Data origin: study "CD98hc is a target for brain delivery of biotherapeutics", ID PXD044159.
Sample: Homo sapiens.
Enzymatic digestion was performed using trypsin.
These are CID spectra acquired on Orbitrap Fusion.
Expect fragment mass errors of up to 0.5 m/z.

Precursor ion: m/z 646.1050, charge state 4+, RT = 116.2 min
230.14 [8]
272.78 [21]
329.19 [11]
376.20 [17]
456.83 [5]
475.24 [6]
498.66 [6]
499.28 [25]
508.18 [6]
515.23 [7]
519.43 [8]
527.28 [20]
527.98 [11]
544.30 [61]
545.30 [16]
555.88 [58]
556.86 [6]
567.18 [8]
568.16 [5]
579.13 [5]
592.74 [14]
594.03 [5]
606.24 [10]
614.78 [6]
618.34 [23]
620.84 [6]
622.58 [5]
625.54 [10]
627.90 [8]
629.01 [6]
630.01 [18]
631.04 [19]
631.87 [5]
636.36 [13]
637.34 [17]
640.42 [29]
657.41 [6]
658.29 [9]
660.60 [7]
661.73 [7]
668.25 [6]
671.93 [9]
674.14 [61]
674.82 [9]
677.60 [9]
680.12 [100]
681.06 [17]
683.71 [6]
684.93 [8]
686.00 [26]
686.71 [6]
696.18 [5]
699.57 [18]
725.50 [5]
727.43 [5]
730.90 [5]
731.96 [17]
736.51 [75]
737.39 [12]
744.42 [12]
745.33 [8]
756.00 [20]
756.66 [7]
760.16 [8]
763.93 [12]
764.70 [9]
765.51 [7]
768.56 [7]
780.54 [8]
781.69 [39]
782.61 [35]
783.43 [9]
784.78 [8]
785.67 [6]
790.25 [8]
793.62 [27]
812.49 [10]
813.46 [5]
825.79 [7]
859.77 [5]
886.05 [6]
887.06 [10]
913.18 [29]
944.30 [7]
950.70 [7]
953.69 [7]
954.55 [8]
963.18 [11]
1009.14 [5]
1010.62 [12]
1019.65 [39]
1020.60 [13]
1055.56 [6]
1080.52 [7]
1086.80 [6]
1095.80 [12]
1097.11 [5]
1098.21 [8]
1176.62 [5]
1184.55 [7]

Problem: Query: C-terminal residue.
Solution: That is lysine (K).

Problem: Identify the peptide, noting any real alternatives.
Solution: [+229.1629]-ATGSPTPTLEWTGGPGGQLPAK[+229.1629]
Chance of being right: 99%

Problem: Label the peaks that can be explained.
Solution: b12^2+ (736.51); y3 (544.30); y10^2+ (555.88); b19^2+ (1019.65); y4-17 (640.42); b14^2+ (793.62); b11^2+ (686.00); y3^2+ (272.78); y9^2+ or y3-17 (527.28); y12^2+ (699.57); y1 (376.20); y3 M+1 (545.30); y13^2+ (763.93); b6 (744.42); b18^2+ (963.18); y4^2+ (329.19); y11^2+ (606.24); b10 (1184.55); b9 (1055.56); y4 (657.41)

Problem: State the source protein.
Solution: Basement membrane-specific heparan sulfate proteoglycan core protein (HSPG2, P98160), residues 1889 to 1910.